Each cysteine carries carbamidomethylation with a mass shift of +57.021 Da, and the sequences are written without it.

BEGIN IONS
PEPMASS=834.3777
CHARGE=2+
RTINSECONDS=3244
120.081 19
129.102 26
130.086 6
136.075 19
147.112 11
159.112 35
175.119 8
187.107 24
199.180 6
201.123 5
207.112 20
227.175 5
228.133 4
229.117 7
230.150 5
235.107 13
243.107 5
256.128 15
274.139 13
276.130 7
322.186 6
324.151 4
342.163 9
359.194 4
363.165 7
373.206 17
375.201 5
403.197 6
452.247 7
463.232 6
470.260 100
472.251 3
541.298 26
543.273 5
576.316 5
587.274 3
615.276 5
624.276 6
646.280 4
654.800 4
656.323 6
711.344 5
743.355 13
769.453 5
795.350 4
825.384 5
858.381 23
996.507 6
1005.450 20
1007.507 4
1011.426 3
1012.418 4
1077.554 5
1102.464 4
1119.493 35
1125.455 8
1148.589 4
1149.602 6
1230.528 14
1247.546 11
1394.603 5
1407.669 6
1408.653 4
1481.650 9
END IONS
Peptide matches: {"SVSFQNFDSDAPPEK": "99%"}
Chemical formula: C73H106N18O27
Calculated monoisotopic mass: 1666.7475 Da
Precursor mass error: -4.0 ppm
Explained intensity: 72%
From protein: Protein stoned-B (A0A7M7TDC4)
Position in protein: 1096-1110
Protein's organism: Nasonia vitripennis
Residues the ladder does not order: S1-V2, P13-E14
Peak identities:
immonium F	120.081
y1-H2O	129.102
y1-NH3	130.086
y1	147.112
a2	159.112
b2	187.107
int(SF-CO)	207.112
int(SF)	235.107
int(QN)	243.107
b3-H2O	256.128
b3	274.139
int(SFQ)	363.165
y3	373.206
b4-H2O	403.197
y4-H2O	452.247
y4	470.260
y5	541.298
y11-H2O^2+	615.276
y11^2+	624.276
b6-NH3	646.280
y6	656.323
y7	743.355
y8	858.381
y9	1005.450
y10-NH3	1102.464
y10	1119.493
y11-NH3	1230.528
y11	1247.546
y13	1481.650

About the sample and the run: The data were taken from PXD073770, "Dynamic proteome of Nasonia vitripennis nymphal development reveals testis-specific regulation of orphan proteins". Organism(s): Nasonia vitripennis. The protease here was trypsin. Instrument = Q Exactive HF.